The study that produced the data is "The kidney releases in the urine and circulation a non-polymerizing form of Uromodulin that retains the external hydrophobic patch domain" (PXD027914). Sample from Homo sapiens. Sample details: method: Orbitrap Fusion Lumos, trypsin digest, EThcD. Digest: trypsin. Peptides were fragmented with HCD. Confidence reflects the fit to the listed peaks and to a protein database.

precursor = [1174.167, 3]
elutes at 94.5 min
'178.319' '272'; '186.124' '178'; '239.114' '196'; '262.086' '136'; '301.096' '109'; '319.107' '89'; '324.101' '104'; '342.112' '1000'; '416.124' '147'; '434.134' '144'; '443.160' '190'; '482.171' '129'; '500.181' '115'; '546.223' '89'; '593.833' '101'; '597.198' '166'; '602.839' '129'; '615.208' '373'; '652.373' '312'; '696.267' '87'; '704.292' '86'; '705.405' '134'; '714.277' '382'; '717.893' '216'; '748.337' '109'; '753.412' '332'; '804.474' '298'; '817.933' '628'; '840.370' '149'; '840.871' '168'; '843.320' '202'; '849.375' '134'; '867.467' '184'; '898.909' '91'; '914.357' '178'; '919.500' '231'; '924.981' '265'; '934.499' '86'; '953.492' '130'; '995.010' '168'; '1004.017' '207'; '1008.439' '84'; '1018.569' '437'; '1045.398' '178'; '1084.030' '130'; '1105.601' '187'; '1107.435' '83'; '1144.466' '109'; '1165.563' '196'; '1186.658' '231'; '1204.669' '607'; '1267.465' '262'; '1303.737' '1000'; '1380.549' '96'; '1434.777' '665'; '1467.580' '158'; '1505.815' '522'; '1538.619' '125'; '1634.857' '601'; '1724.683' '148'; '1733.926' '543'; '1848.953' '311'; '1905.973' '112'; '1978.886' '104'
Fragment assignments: 748.337 y6, 1107.435 y9 +EDD, 1267.465 y10 +C[Carbamidomethyl], 1380.549 y11 +I, 1467.580 y12 +S, 1538.619 y13 +A, 1724.683 y15 +GE, 239.114 b2 +TH, 1008.439 b9, 849.375 b16++, 898.909 b17++ +V, 840.370 b16-H2O++, 840.871 b16-H2O++ isotope
Plausible peptides:
  THTN[Deamidated]ISESHPN[Deamidated]ATFSAVGEASIC[Carbamidomethyl]EDDWNSGER - fair, 80%